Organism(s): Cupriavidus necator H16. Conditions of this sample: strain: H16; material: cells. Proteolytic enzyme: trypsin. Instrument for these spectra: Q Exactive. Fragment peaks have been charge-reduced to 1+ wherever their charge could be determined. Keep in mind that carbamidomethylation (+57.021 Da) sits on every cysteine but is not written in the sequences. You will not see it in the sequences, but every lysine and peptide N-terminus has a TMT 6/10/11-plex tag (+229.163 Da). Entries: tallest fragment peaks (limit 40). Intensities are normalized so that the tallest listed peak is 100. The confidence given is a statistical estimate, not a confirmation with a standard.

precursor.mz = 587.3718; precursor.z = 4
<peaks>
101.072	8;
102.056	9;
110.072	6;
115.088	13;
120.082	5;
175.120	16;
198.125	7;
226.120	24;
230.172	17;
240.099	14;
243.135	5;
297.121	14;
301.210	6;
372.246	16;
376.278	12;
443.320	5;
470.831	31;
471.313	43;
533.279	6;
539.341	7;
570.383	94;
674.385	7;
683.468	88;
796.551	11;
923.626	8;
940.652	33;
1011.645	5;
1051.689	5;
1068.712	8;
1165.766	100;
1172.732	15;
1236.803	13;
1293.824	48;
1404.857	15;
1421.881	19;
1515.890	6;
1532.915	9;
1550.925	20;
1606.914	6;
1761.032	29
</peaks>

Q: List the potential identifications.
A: {"AAVVLIEQGAPQPIVVKR": 0.99}

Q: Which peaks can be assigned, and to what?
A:
y_8	1165.766
b_4	570.383
b_5	683.468
y_10	1293.824
b_3	471.313
y_6	940.652
y_6++	470.831
int. PQ	226.120
y_12	1550.925
y_11	1421.881
tag ion	230.172
b_2	372.246
y_1	175.120
y_11-NH3	1404.857
y_9	1236.803
b_6	796.551
y_12-H2O	1532.915
immonium E	102.056
y_6-NH3	923.626
immonium Q	101.072
y_7	1068.712
int. PQ-CO	198.125
b_1	301.210
y_7-NH3	1051.689
int. IE	243.135
a_3	443.320

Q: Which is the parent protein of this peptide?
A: DUF1488 domain-containing protein (H16_A1365, Q0KBX0), residues 64 to 81.

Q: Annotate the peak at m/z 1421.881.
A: Peak at m/z 1421.881, assigned y_11: the last 11 residues (QGAPQPIVVKR), charge 1+.

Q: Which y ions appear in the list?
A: y1, y6, y7, y8, y9, y10, y11 and y12.